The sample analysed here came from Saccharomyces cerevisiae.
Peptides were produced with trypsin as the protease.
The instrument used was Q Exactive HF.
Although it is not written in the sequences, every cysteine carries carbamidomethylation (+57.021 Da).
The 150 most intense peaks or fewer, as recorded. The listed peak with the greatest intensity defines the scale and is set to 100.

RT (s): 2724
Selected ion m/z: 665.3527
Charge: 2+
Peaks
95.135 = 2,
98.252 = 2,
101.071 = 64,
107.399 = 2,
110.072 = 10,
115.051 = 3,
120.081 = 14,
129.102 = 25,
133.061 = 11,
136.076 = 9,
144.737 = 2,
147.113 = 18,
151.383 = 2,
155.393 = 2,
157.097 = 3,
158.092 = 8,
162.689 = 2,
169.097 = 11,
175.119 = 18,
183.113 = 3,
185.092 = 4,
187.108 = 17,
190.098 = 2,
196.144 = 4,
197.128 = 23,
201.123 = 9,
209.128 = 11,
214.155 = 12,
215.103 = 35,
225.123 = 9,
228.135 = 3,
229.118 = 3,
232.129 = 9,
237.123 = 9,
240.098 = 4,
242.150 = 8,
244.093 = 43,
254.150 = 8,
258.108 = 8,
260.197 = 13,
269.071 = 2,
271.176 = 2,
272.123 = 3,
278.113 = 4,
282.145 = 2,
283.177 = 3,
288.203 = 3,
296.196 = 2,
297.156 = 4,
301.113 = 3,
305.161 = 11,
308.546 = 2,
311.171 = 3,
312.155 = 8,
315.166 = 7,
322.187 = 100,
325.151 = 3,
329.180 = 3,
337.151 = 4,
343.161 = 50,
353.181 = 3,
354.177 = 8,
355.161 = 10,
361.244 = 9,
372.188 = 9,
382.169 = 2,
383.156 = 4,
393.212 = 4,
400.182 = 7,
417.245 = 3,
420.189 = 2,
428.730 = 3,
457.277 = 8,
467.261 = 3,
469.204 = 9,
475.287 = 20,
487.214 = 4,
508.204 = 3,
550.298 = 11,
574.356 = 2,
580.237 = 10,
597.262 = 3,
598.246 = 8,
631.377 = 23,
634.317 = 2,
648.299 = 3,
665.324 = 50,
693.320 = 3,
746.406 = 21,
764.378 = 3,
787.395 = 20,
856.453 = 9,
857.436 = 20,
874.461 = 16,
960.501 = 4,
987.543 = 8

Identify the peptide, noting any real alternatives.
VDQIQDGVNTIK - 0.99

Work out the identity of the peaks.
101.07 immonium Q | 343.16 b3 | 215.10 b2 | 129.10 y1-H2O | 631.38 y6 | 746.41 y7 | 857.44 y8-NH3 | 475.29 y4 | 147.11 y1 | 187.11 a2 | 874.46 y8 | 260.20 y2 | 372.19 internal GVNT | 361.24 y3 | 856.45 y8-H2O | 457.28 y4-H2O | 987.54 y9 | 315.17 a3 | 400.18 internal QDGV | 311.17 internal NTI-H2O | 272.12 internal DGV | 325.15 b3-H2O | 428.73 y8-H2O 2+ | 329.18 internal NTI | 301.11 internal QDG | 574.36 y5